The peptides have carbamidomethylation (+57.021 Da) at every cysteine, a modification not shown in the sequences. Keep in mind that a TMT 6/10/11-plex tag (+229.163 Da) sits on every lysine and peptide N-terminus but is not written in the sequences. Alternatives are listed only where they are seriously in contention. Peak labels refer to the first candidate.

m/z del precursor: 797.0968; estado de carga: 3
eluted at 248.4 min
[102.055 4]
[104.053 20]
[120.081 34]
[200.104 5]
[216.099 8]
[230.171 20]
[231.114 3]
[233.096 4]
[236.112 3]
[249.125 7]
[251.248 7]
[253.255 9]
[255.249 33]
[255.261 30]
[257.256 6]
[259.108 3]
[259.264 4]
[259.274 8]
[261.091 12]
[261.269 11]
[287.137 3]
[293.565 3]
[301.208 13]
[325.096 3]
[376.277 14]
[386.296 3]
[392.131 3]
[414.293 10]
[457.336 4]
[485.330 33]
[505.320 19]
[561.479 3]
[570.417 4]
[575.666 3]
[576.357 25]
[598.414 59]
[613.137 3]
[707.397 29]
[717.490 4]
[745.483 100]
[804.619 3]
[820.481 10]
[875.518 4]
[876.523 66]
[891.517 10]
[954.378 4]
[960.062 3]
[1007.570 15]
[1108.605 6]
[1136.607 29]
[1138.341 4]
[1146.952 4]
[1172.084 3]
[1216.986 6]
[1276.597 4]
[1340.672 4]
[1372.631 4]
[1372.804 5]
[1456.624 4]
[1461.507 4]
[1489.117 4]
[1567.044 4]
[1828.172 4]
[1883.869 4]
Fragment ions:
376.277 → y1 +K
505.320 → y2 +E
576.357 → y3 +A
707.397 → y4 +M
820.481 → y5 +I
891.517 → y6 +A
301.208 → b1 +A
414.293 → b2 +L
485.330 → b3 +A
598.414 → b4 +L
745.483 → b5 +F
876.523 → b6 +M
1007.570 → b7 +M
1136.607 → b8 +E
386.296 → a2
457.336 → a3
570.417 → a4
717.490 → a5
200.104 → int(QA)
216.099 → int(SQ)
233.096 → int(ME-28)
261.091 → int(ME)
287.137 → int(SQA)
392.131 → int(MME)
102.055 → Imm-E
104.053 → Imm-M
120.081 → Imm-F
230.171 → whole tag
Shortlist: {"ALALFMMEFSQAIMAEK": "high, 90%"}
Formula: C103[13C]8H179N21[15N]2O28S3 | Monoisotopic mass: 2388.2661 Da | Bond coverage: 14 of 16 | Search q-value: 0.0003 | Measured neutral mass: 2388.269 Da

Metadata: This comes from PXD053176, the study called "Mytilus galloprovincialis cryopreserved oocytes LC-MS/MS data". Sample from Mytilus galloprovincialis. Sample conditions: material: oocytes; multiplexed conditions: seawater control, DMSO 1.5 M, ethylene glycol 1.5 M, each cryoprotectant with flash freezing or monitored slow freezing; fraction: 8. Enzymatic digestion was performed using trypsin. Source instrument: LTQ Orbitrap Elite.